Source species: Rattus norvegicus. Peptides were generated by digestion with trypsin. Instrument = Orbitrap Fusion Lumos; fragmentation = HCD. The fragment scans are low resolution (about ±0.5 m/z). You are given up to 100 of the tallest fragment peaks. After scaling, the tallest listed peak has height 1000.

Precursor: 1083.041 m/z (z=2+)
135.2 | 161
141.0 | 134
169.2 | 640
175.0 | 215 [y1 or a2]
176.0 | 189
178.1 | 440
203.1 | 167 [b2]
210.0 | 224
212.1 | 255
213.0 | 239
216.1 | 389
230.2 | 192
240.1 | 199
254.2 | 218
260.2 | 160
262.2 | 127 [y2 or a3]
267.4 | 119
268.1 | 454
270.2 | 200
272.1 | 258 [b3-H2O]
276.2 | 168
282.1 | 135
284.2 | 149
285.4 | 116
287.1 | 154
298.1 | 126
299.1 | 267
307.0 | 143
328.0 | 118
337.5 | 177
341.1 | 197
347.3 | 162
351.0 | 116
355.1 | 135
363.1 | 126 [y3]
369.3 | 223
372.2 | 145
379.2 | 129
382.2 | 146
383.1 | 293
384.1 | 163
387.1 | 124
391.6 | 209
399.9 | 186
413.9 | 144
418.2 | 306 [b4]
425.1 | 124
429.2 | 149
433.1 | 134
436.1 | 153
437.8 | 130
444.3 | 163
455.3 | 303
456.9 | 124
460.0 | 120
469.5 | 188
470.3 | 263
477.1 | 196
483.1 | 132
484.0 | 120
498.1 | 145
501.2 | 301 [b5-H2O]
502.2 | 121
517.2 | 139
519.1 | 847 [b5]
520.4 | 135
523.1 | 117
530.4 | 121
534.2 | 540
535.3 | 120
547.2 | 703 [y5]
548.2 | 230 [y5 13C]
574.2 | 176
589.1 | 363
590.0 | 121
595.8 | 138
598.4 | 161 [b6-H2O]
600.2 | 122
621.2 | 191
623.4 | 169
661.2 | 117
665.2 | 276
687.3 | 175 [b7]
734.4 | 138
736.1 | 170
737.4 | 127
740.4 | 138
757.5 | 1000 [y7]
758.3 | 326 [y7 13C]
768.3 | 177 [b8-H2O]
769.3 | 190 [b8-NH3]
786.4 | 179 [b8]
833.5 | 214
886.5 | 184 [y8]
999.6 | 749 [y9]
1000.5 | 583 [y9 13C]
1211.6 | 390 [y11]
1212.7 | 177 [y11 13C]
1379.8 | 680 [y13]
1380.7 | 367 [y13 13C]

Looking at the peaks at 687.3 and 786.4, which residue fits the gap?
The match is valine (V): gap 99.1, residue mass 99.1.

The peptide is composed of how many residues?
It has 21 residues.

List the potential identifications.
* DSSQTPAVPAPDLEPIPSTSR (99%)

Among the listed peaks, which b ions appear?
b2, b4, b5, b7 and b8.

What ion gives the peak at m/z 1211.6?
The peak at m/z 1211.6 is the ion y11, which here means the last 11 residues (PDLEPIPSTSR), charge 1+.

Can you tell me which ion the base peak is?
m/z 757.5 = y7; the last 7 residues (PIPSTSR), charge 1+.

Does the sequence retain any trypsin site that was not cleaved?
Missed cleavages: none.